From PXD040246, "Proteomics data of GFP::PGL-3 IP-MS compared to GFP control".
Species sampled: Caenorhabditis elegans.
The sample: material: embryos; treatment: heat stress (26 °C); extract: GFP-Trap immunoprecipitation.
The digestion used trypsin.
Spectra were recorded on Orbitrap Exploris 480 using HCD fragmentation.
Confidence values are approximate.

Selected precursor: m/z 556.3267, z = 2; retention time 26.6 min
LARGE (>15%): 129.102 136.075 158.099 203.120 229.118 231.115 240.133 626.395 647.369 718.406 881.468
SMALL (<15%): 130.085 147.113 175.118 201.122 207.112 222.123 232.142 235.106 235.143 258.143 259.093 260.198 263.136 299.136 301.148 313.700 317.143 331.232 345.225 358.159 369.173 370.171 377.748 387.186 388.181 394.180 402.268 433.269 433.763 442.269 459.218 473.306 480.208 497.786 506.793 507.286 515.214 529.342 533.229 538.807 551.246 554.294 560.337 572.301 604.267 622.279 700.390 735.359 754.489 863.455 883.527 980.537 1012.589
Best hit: VEEKPALIGR - 99%
Modified residues: none
Chemical formula: C49H86N14O15
Calculated mass: 1110.6397 Da
Share of listed intensity explained: 28%
Backbone bonds with an ion: 8 of 9
Protein's organism: Caenorhabditis elegans
Measured neutral mass: 1110.639 Da
Peptide ends: one end was not made by the enzyme
Order taken from the database: A6-L7
Assignments:
175.118,y1
232.142,y2
345.225,y3
529.342,y5
626.395,y6
313.700,y6^2
754.489,y7
377.748,y7^2
883.527,y8
442.269,y8^2
506.793,y9^2
229.118,b2
358.159,b3
433.269,y8-H2O^2
433.763,y8-NH3^2
497.786,y9-H2O^2
201.122,a2
369.173,internal-EEK-H2O
387.186,internal-EEK